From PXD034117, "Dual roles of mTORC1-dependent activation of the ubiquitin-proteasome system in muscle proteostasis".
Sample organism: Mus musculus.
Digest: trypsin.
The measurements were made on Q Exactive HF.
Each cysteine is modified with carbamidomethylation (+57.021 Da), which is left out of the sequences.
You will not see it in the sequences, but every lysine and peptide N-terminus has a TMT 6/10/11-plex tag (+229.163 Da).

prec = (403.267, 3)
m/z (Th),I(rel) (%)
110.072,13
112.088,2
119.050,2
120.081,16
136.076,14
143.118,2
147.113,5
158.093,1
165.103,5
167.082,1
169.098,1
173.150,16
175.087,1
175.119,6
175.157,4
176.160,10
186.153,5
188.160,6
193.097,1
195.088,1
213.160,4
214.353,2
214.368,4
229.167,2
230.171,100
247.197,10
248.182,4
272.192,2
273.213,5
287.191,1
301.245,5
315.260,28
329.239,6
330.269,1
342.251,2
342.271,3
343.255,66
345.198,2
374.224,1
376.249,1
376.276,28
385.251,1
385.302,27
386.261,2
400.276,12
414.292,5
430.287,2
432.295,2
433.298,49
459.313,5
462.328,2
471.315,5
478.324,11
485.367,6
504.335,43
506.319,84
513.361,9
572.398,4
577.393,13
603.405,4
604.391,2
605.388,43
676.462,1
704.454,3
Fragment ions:
y1 +K	376.276
y2 +G	433.298
y3 +A	504.335
y4 +V	603.405
b1 +I	343.255
b2 +Y	506.319
b3 +V	605.388
b4 +V	704.454
a1	315.260
a2	478.324
a3	577.393
a4	676.462
precursor(2+)	604.391
Imm-Y	136.076
intact tag	230.171
ID: IYVVAGK
Posterior probability: 0.99
Modifications: only the fixed ones | Chemical formula: C52[13C]8H100N10[15N]2O13 | Calculated mass: 1206.7742 Da | Bond coverage: 6 of 6 | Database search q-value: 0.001 | Protein: Kelch-like protein 41 (Klhl41, A2AUC9) | Taxon: Mus musculus